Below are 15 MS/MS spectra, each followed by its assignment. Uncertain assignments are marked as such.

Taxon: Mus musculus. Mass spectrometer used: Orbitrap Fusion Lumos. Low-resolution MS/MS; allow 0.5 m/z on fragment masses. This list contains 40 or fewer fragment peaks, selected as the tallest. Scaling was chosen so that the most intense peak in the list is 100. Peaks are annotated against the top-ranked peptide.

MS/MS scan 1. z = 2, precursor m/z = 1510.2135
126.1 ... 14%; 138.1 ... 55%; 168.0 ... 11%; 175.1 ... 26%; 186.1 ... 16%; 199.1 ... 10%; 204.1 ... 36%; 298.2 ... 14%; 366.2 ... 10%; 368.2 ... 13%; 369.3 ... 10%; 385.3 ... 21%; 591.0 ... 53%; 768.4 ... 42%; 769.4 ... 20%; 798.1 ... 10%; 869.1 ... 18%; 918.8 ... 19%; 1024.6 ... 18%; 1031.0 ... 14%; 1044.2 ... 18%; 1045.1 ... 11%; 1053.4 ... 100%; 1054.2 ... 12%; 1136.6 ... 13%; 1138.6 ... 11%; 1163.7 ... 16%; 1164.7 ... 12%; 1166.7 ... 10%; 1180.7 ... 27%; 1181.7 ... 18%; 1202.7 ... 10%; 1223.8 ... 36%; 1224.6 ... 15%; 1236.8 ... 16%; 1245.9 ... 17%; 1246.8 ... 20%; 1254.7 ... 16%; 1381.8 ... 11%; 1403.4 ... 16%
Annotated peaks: none made
Likeliest peptide: no confident match
Precursor neutral mass: 3018.412 Da

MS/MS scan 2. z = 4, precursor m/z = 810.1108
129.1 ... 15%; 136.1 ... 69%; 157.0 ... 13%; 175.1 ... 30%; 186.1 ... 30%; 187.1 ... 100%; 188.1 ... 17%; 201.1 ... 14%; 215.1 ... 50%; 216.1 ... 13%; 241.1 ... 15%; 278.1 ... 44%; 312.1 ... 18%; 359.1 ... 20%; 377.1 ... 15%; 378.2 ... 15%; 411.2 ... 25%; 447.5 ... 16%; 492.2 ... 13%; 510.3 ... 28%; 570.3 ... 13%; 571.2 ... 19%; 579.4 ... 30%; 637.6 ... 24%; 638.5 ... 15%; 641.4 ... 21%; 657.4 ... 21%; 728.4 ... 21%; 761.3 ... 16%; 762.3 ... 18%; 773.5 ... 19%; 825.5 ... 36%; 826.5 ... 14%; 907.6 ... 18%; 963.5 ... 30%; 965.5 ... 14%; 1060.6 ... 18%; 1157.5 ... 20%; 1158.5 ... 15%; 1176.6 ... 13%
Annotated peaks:
136.1	Y immonium
157.0	y1-H2O or y2^2
175.1	y1
187.1	a2
215.1	b2
312.1	y2
378.2	b3
411.2	y3
492.2	b4
510.3	y4
637.6	y11^2
641.4	y5
728.4	y6
825.5	y7
826.5	y7+i
965.5	y17^2
1176.6	y10
Likeliest peptide: TLYNVEEEDNTPSTHFSPPSS[Phospho]PSMVVHR, 80% or TLYNVEEEDNTPSTHFSPPS[Phospho]SPSMVVHR, 10% or TLYNVEEEDNTPSTHFS[Phospho]PPSSPSMVVHR, 5%
Localization is not certain.
Precursor neutral mass: 3236.414 Da

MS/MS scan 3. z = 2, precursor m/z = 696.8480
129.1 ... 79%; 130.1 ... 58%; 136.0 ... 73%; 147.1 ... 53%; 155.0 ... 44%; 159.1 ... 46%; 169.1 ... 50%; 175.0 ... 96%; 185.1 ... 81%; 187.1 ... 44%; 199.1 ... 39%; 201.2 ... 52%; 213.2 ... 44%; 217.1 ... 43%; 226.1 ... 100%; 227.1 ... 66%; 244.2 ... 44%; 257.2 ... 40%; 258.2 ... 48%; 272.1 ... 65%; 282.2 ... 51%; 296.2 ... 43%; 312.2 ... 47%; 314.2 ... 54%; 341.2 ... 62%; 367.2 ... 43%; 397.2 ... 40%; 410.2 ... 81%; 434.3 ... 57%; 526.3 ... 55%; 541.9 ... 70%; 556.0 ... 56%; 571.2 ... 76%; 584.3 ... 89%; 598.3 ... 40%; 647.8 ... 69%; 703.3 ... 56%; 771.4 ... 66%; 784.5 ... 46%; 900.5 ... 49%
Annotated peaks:
175.0	y1
185.1	a2
213.2	b2
282.2	b3-H3PO4
434.3	y4
571.2	y5
647.8	p-H3PO4^2
771.4	y7
900.5	y8
Likeliest peptide: VLS[Phospho]LESLHASTR, 99%
Modified residues: phosphorylation on S3; Precursor mass error: +0.3 ppm; Share of listed intensity explained: 25%; Cleavages seen: 6 of 11; Precursor neutral mass: 1391.681 Da

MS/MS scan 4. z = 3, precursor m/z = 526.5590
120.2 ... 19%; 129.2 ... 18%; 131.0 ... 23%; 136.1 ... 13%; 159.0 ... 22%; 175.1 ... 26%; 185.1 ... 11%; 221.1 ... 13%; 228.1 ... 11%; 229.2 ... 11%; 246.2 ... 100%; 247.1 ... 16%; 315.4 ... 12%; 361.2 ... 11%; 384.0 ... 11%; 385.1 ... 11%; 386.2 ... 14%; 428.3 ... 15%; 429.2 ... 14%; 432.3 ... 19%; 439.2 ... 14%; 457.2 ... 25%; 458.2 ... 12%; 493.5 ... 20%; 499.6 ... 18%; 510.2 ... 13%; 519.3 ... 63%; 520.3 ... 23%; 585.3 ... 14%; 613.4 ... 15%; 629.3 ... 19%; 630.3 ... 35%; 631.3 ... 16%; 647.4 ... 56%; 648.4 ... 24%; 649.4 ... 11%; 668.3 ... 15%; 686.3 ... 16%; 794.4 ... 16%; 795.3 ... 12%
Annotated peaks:
120.2	F immonium
131.0	a2
159.0	b2
175.1	y1
228.1	b3-H3PO4
246.2	y2
361.2	y3
386.2	b5-H3PO4
432.3	y4
457.2	b6-H3PO4 or b9-H2O^2
519.3	y5
520.3	y5+i
585.3	b7-H3PO4
630.3	y6-NH3
631.3	y6-NH3+i
647.4	y6
648.4	y6+i
794.4	y7
Likeliest peptide: SAS[Phospho]TGAQTFQSADAR, 40% or SASTGAQT[Phospho]FQSADAR, 30% or SAST[Phospho]GAQTFQSADAR, 20% or S[Phospho]ASTGAQTFQSADAR, 10%
Localization is not certain.
Precursor neutral mass: 1576.655 Da

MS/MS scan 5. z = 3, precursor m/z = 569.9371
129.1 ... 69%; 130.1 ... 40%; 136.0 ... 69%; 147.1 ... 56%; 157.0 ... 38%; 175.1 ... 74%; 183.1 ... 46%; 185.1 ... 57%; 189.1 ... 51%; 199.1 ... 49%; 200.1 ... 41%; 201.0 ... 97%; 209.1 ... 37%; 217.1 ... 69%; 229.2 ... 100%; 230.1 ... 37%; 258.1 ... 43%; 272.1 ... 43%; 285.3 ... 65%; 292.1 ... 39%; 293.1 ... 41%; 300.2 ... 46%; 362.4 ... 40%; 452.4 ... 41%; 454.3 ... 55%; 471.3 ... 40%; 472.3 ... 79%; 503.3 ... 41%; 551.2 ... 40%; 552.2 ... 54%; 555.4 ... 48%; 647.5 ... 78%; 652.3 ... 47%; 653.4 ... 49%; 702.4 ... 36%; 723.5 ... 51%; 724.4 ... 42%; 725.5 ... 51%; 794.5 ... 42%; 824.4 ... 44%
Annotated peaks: none made
Likeliest peptide: unassigned
Precursor neutral mass: 1706.789 Da

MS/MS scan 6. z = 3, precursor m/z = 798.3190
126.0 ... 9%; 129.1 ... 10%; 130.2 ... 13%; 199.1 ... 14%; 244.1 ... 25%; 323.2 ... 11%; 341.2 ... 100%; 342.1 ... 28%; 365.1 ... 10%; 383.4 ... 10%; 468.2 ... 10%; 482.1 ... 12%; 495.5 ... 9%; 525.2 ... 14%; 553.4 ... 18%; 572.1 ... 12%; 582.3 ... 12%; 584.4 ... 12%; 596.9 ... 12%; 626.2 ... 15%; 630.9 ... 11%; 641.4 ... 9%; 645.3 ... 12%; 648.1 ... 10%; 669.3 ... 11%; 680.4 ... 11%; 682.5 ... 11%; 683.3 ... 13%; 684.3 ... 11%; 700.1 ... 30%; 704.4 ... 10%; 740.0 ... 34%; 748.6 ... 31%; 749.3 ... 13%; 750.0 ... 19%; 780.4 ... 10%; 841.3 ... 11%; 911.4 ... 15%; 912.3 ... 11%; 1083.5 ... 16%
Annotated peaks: none made
Likeliest peptide: none found
Precursor neutral mass: 2391.935 Da

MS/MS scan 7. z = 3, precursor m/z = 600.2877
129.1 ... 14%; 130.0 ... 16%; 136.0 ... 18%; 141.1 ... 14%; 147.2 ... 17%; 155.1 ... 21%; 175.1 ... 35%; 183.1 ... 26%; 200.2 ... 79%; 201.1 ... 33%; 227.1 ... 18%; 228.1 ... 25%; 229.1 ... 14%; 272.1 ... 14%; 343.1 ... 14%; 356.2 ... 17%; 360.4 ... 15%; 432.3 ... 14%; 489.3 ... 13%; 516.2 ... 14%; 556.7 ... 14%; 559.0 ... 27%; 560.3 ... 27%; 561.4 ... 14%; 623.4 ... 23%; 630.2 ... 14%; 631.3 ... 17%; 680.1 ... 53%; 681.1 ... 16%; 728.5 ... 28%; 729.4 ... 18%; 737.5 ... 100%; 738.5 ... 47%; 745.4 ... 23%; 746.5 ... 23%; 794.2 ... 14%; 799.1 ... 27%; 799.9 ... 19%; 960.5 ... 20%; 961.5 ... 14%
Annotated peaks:
136.0	Y immonium
175.1	y1
200.2	a2
228.1	b2
272.1	y2-NH3
343.1	b3
432.3	y7-H3PO4^2
516.2	y4
559.0	y9-H3PO4^2
623.4	y10-H3PO4^2
680.1	y11-H3PO4^2
737.5	y12-H3PO4^2
794.2	y13-H3PO4^2
960.5	y8-H3PO4
Likeliest peptide: NLDIERPTYT[Phospho]NLNR, 75% or NLDIERPT[Phospho]YTNLNR, 25%
Localization is not certain.
Precursor neutral mass: 1797.841 Da

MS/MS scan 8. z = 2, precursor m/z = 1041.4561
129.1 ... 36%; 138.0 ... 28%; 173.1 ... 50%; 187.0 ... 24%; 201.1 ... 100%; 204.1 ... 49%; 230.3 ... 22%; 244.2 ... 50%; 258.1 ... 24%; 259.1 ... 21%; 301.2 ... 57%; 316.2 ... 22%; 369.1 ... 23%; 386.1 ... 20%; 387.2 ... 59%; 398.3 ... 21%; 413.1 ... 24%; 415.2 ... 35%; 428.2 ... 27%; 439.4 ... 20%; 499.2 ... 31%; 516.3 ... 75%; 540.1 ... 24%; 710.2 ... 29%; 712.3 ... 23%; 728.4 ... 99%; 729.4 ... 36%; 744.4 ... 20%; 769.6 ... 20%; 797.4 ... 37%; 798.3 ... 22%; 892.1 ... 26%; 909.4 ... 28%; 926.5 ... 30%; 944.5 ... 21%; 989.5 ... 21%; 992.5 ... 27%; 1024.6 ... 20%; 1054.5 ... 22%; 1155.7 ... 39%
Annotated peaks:
129.1	y1-H2O
173.1	a2
201.1	b2
244.2	y2 or a3
301.2	y3
369.1	b4-H2O
387.2	b4
415.2	y4
499.2	y5-NH3
516.3	y5
728.4	y7
729.4	y7+i
769.6	y14^2
797.4	y8-H3PO4
798.3	y8-H3PO4+i
926.5	y9-H3PO4
992.5	p-H3PO4^2
1024.6	y9
1054.5	y10-H3PO4
1155.7	y11-H3PO4
Likeliest peptide: AEADASGNLTKES[Phospho]PDTNGPK, 90% or AEADAS[Phospho]GNLTKESPDTNGPK, 5%
Localization is not certain.
Modified residues: phosphorylation on S13; Precursor mass error: +1.3 ppm; Share of listed intensity explained: 64%; Cleavages seen: 8 of 19; Precursor neutral mass: 2080.898 Da

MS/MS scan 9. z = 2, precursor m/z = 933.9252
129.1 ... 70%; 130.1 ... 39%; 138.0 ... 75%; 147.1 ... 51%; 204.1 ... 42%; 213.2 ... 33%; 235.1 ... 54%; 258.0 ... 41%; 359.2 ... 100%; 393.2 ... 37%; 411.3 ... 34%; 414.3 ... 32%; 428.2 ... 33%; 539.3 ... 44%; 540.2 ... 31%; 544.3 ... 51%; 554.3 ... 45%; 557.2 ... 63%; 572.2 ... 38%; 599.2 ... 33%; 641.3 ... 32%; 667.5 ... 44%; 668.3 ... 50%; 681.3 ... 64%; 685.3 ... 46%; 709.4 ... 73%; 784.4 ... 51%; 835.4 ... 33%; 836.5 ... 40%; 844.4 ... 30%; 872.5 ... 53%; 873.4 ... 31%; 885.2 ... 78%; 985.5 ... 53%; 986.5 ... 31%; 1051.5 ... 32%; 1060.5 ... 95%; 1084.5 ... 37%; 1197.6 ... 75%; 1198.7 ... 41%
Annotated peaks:
129.1	y1-H2O
147.1	y1
235.1	b2
359.2	y3
428.2	y4-H3PO4
544.3	a5
554.3	b5-H2O
557.2	y5-H3PO4
572.2	b5
681.3	a6
685.3	y6-H3PO4
709.4	b6
784.4	y7-H3PO4
872.5	b7
873.4	b7+i
885.2	p-H3PO4^2
985.5	b8
986.5	b8+i
1060.5	y9-H3PO4
1084.5	b9
1197.6	y10-H3PO4
1198.7	y10-H3PO4+i
Likeliest peptide: FSVTHHYLVQES[Phospho]PDK, 99%
Modified residues: phosphorylation on S12; Precursor mass error: +0.5 ppm; Share of listed intensity explained: 64%; Cleavages seen: 8 of 14; Precursor neutral mass: 1865.836 Da

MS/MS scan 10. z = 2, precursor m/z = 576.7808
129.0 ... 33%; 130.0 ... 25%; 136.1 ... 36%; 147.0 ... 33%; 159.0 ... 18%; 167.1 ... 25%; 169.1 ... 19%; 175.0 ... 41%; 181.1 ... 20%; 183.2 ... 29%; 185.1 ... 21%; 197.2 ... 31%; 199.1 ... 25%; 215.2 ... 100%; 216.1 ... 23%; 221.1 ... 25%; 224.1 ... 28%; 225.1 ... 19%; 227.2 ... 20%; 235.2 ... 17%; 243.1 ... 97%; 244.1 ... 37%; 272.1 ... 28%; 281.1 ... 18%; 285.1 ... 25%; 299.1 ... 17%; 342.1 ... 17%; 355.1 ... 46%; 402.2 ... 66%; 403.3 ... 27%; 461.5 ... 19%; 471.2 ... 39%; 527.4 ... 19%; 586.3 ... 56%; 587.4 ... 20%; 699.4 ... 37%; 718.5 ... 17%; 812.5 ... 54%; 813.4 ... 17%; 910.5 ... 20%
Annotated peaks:
129.0	y1-H2O
147.0	y1
215.2	a2
243.1	b2
285.1	y5^2
402.2	y4
471.2	y5-H3PO4
586.3	y6-H3PO4
587.4	y6-H3PO4+i
699.4	y7-H3PO4
812.5	y8-H3PO4
813.4	y8-H3PO4+i
910.5	y8
Likeliest peptide: IEILDS[Phospho]PASK, 98%
Modified residues: phosphorylation on S6; Precursor mass error: -0.4 ppm; Share of listed intensity explained: 47%; Cleavages seen: 4 of 9; Precursor neutral mass: 1151.547 Da

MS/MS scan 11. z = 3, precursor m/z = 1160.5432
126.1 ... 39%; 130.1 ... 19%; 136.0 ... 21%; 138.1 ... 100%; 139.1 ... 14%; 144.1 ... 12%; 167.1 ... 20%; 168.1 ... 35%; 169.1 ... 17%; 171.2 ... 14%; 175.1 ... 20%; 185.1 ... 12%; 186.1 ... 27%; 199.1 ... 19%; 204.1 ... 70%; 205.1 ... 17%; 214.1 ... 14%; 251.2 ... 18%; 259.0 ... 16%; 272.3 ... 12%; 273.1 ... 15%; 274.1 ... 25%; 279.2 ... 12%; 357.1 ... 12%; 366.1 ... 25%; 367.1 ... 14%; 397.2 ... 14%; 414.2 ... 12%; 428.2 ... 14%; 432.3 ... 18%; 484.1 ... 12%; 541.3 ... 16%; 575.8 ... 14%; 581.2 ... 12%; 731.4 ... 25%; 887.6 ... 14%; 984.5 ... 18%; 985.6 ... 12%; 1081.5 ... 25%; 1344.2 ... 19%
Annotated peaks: none made
Likeliest peptide: unidentified
Precursor neutral mass: 3478.608 Da

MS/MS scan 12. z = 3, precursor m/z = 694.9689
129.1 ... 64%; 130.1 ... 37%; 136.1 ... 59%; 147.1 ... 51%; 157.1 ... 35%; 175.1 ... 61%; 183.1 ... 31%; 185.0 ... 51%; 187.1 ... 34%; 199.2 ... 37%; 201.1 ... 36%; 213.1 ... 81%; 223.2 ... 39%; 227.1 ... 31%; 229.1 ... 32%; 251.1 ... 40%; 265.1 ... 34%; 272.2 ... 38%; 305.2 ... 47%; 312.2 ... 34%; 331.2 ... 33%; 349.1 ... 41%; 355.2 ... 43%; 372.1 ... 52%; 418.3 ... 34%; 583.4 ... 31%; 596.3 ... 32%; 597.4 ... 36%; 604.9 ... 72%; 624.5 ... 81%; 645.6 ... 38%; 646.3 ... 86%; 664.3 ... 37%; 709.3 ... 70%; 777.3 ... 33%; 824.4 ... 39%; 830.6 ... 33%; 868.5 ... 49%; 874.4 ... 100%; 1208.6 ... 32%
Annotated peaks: none made
Likeliest peptide: not identified
Precursor neutral mass: 2081.885 Da

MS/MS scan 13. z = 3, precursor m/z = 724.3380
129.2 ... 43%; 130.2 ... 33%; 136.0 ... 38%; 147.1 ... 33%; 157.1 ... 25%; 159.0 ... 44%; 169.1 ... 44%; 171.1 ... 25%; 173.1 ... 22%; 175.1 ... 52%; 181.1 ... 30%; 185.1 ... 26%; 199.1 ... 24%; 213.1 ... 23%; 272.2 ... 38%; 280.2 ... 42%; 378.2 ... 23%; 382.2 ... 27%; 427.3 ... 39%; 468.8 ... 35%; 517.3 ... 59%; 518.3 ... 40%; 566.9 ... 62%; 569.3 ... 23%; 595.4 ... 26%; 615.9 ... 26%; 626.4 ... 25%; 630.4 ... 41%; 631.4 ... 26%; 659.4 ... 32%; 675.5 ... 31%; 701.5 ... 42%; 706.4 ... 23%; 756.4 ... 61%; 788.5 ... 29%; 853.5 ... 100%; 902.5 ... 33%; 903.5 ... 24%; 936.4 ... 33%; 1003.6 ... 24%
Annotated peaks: none made
Likeliest peptide: unidentified
Precursor neutral mass: 2169.992 Da

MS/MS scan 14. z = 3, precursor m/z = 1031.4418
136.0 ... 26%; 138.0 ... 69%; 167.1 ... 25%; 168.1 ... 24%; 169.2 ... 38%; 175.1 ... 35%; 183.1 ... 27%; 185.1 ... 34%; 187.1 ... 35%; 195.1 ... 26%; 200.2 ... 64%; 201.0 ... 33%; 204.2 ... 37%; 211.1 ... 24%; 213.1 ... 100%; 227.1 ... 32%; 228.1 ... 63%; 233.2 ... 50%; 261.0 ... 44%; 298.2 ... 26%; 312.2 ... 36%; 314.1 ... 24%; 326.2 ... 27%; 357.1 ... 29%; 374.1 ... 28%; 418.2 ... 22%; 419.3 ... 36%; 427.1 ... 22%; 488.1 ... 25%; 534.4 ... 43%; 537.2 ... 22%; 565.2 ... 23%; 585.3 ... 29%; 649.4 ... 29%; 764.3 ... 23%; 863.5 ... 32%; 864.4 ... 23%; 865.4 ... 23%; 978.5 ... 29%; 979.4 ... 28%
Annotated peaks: none made
Likeliest peptide: unassigned
Precursor neutral mass: 3091.304 Da

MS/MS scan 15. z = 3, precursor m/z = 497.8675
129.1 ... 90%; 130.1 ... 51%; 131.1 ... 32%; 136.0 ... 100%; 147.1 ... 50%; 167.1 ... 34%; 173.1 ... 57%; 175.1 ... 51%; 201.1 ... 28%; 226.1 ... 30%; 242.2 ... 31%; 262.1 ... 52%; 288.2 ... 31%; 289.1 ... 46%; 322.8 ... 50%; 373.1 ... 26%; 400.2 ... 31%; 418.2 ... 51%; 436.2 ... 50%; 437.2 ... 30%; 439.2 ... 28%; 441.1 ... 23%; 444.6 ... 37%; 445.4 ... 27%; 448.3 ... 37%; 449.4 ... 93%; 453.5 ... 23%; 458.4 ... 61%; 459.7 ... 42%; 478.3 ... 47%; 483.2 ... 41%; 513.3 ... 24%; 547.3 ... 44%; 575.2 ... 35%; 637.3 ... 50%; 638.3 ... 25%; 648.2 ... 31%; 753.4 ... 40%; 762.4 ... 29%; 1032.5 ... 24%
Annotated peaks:
129.1	y1-H2O
136.0	Y immonium
147.1	y1
262.1	y2
288.2	y5^2
322.8	y6-H3PO4^2
373.1	y3-H2O
478.3	y4
575.2	y5
637.3	b5
638.3	b5+i
Likeliest peptide: KYDDDIS[Phospho]PSEDK, 99%
Modified residues: phosphorylation on S7; Precursor mass error: -0.5 ppm; Share of listed intensity explained: 33%; Cleavages seen: 5 of 11; Precursor neutral mass: 1490.581 Da